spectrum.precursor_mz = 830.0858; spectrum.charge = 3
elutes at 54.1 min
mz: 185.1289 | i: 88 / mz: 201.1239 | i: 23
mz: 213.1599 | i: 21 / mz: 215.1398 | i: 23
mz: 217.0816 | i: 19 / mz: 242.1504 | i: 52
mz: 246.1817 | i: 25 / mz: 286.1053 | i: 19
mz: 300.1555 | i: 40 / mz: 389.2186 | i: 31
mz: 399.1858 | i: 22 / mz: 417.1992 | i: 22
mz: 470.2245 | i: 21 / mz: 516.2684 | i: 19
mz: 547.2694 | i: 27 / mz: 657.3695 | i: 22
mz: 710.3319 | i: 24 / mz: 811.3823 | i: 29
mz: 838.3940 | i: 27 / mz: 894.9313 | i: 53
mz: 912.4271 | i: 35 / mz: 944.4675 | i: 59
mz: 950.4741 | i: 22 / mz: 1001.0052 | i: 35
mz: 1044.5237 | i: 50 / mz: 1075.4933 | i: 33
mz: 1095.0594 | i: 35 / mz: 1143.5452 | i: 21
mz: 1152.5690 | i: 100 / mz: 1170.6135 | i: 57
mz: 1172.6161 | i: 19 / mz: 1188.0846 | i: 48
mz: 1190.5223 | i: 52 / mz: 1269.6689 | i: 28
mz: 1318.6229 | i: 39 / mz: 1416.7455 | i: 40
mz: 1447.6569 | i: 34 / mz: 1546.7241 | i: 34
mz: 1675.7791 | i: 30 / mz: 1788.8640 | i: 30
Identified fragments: 246.1817 -> y2 | 547.2694 -> y5 | 710.3319 -> y6 | 811.3823 -> y7 | 912.4271 -> y8 | 1075.4933 -> y9 | 1190.5223 -> y10 | 1318.6229 -> y11 | 1447.6569 -> y12 | 1546.7241 -> y13 | 1675.7791 -> y14 | 838.3940 -> y14++ | 1788.8640 -> y15 | 894.9313 -> y15++ | 944.4675 -> y16++ | 1001.0052 -> y17++ | 1044.5237 -> y18++ | 1095.0594 -> y19++ | 1152.5690 -> y20++ | 1188.0846 -> y21++ | 185.1289 -> b2 | 300.1555 -> b3 | 1170.6135 -> b11 | 1143.5452 -> y20-H2O++ | 470.2245 -> b5-H2O | 201.1239 -> int(SL) | 213.1599 -> int(LV) | 217.0816 -> int(DT) | 417.1992 -> int(DTSL)
Candidate: LADTSLVIEVEKDYTTYGDEVK
Certainty: 99%
Modified residues: none
Chemical formula: C110H174N24O41
Monoisotopic mass: 2487.2268 Da
Precursor error: +3.5 ppm
Intensity explained: 79%
Bonds covered: 18 of 21
Observed mass: 2487.236 Da

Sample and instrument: For digestion, trypsin was used.